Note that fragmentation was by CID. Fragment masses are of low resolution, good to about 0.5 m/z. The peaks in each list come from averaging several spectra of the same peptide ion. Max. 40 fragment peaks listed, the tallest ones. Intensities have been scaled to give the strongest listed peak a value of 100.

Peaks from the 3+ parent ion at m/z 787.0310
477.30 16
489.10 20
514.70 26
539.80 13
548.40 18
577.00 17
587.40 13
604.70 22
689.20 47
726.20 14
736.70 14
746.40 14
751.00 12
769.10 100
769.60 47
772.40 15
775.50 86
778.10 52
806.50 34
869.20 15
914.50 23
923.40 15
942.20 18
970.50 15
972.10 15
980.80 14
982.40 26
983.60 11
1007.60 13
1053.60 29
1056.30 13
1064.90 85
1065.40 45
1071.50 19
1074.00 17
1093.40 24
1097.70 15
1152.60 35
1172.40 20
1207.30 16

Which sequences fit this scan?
{"LVDADPEELAVNGTEEEAGDSAK": "99%"}

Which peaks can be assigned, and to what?
477.30 -> y5; 548.40 -> y6; 577.00 -> b11++; 604.70 -> y12++; 689.20 -> y14++; 806.50 -> y8; 923.40 -> y18++; 942.20 -> b18++; 970.50 -> b19++; 972.10 -> y19-H2O++; 982.40 -> b9; 983.60 -> b9 isotope; 1007.60 -> y20-H2O++; 1053.60 -> b10; 1071.50 -> b21++; 1074.00 -> y21++; 1093.40 -> y11; 1152.60 -> b11

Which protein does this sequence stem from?
Phosphatidylinositol 4-kinase stt4 (stt4, Q9USR3), residues 1589 to 1611.